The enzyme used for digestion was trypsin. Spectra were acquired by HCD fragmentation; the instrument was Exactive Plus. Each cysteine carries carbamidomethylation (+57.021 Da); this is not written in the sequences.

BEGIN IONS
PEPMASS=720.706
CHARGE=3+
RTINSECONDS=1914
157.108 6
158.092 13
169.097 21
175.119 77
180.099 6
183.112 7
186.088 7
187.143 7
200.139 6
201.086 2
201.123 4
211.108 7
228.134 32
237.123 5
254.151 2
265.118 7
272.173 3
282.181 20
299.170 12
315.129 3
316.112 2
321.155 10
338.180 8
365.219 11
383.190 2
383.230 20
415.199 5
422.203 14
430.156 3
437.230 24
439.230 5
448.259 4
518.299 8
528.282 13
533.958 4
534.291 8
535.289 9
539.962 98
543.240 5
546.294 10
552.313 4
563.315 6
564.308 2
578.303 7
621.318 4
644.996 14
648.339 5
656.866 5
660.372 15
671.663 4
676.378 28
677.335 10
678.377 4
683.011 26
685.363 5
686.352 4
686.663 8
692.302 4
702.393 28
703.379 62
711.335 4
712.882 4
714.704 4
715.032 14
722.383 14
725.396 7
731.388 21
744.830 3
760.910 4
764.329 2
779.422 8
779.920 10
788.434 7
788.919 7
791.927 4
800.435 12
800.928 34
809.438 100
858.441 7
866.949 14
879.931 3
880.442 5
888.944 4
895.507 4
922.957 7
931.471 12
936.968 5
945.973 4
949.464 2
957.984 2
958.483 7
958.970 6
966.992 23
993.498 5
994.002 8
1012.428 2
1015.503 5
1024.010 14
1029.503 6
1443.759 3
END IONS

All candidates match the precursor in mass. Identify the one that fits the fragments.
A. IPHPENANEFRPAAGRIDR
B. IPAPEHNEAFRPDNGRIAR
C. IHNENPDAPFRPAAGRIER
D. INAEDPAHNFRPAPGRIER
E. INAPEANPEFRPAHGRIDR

Option D.

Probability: 99%
Peak labels: y1-H2O 157.108, y1-NH3 158.092, y1 175.119, a2 200.139, b2-NH3 211.108, b2 228.134, b3 299.170, int NAE 315.129, int AED 316.112, int NAED 430.156, y8(2+) 448.259, b5 543.240, y16(3+) 621.318, y17(3+) 644.996, y11(2+) 656.866, y18(3+) 683.011, b7 711.335, p-H2O(3+) 714.704, p-NH3(3+) 715.032, y12(2+) 725.396, y13(2+) 760.910, y14-H2O(2+) 800.435, y14-NH3(2+) 800.928, y14(2+) 809.438, y15-NH3(2+) 858.441, y15(2+) 866.949, y8 895.507, y16-NH3(2+) 922.957, y16(2+) 931.471, y17-H2O(2+) 957.984, y17-NH3(2+) 958.483, y17(2+) 966.992, b18(2+) 993.498, b18(2+) 13C 994.002, y18-NH3(2+) 1015.503, y18(2+) 1024.010